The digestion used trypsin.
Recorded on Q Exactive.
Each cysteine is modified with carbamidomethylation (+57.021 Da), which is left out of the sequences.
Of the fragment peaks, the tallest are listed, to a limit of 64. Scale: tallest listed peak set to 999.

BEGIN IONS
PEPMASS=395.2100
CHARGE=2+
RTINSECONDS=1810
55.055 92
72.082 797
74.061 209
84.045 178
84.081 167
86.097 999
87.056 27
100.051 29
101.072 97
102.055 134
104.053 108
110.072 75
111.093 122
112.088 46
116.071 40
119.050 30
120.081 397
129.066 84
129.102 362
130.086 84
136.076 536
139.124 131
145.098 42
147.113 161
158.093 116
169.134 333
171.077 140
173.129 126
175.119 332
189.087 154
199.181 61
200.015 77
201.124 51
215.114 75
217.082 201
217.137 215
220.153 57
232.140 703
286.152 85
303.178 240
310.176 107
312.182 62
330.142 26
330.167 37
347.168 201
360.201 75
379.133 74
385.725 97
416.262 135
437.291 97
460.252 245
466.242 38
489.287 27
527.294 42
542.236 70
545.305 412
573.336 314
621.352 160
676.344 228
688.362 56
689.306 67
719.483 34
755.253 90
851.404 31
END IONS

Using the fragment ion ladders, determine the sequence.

Converting the precursor at m/z 395.2100 (2+) to neutral mass gives 788.405 Da.

Series: y; read from: C-terminus; start: water plus a proton (19.018):
y1 175.119: +156.101 = R
y2 232.140: +57.021 = G
y3 347.168: +115.028 = D
y4 460.252: +113.084 = L/I
y5 573.336: +113.084 = L/I
y6 688.362: +115.026 = D
Delta (MH+ - last y): 101.05 = T

The b series goes from the N-terminus, and its starting value is a proton (1.007):
b2 217.082: +216.075 = tentatively D + T, or E + S, order unknown
b3 330.167: +113.085 = L/I

The sequence assigned to this spectrum is TDLIDGR, and its computed mass is 788.403 Da. The mass differences alone cannot distinguish L from I.

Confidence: 0.99
Interpreted peaks:
86.097 immonium L/I
232.140 y_2
175.119 y_1
573.336 y_5
460.252 y_4
74.061 a_1
347.168 y_3
217.082 b_2
189.087 a_2
158.093 y_1-NH3
215.114 y_2-NH3
688.362 y_6
112.088 immonium R-NH3
330.167 b_3
330.142 y_3-NH3